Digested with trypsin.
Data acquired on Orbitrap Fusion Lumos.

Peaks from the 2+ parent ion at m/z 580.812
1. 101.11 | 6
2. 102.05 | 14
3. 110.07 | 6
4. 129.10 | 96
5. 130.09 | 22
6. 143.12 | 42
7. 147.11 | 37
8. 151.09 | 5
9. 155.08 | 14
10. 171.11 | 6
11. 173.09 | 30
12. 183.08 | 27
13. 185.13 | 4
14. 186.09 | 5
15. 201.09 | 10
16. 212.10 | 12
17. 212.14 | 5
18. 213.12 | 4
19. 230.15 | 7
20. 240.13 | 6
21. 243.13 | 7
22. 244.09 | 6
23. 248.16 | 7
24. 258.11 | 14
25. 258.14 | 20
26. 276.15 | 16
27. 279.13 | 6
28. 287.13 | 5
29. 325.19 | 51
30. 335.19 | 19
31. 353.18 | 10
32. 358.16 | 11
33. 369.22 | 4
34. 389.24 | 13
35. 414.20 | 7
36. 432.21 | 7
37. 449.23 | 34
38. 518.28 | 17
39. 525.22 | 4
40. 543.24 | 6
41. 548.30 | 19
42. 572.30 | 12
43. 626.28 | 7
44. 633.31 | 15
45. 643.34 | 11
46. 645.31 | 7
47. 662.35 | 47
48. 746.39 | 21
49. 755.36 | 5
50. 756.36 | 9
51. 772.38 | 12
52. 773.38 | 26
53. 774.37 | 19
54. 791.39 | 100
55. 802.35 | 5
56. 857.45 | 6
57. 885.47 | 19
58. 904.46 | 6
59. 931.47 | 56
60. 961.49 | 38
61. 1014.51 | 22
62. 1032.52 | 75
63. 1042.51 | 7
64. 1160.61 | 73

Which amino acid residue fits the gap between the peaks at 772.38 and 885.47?
The spacing comes out at 113.09. That corresponds to leucine or isoleucine (L/I), residue mass 113.08.

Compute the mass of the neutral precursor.
That works out to 1159.609 Da: (m/z − 1.00728) × 2.

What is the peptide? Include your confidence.
KTGQLDELEK - firm

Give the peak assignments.
a1 (101.11), imm(E) (102.05), y1-18 (129.10), y1-17 (130.09), y1 (147.11), b2-18 (212.14), b2-17 (213.12), b2 (230.15), y2-18 (258.14), y2 (276.15), TGQ internal (287.13), LDE internal (358.16), y3 (389.24), GQLD internal (414.20), y4 (518.28), prec-17^2+ (572.30), y5 (633.31), b6 (643.34), y6 (746.39), b7-17 (755.36), b7 (772.38), b8 (885.47), y8 (931.47), b9 (1014.51), y9 (1032.52), prec (1160.61)
Further peaks fit a co-eluting peptide: EAGIENVNSTK (2+), giving b2 (201.09), y2 (248.16), b3 (258.11), y3 (335.19), y4 (449.23), y5 (548.30), y6 (662.35), y7 (791.39), y9 (961.49)